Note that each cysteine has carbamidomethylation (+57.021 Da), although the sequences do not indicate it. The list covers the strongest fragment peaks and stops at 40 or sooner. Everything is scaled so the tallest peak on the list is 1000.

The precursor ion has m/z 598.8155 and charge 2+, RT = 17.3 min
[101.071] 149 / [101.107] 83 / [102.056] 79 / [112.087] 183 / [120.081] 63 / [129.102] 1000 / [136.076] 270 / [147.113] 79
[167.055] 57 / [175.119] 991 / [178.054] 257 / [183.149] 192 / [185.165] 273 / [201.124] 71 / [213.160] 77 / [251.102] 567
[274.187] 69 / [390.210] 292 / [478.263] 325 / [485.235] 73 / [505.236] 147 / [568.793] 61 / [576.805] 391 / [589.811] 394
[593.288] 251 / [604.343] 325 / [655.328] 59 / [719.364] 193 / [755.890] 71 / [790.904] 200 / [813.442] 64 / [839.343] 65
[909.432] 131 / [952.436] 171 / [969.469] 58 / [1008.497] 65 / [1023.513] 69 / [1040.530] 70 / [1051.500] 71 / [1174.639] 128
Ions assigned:
175.12: y1
604.34: y5
719.36: y6
969.47: y8
485.24: y8^2
478.26: b4
593.29: b5
839.34: y7-NH3
952.44: y8-NH3
1051.50: y9-NH3
101.11: a1
589.81: prec-H2O^2
112.09: immonium R-NH3
Likeliest peptide: KVIDDTNITR with a sodium ion in place of a proton (+21.982 Da) (unlocalised) (confidence 40%); none of these (confidence 60%)
Neutral mass: 1195.616 Da

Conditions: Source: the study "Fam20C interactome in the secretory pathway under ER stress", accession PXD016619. Sample from Homo sapiens. Sample conditions: strain: HepG2; material: cells; genotype: FLAG-tagged Fam20C overexpression; extract: anti-FLAG immunoprecipitation, in-gel digest. The sample was digested using trypsin. The measurements used Q Exactive as the mass spectrometer and HCD for fragmentation.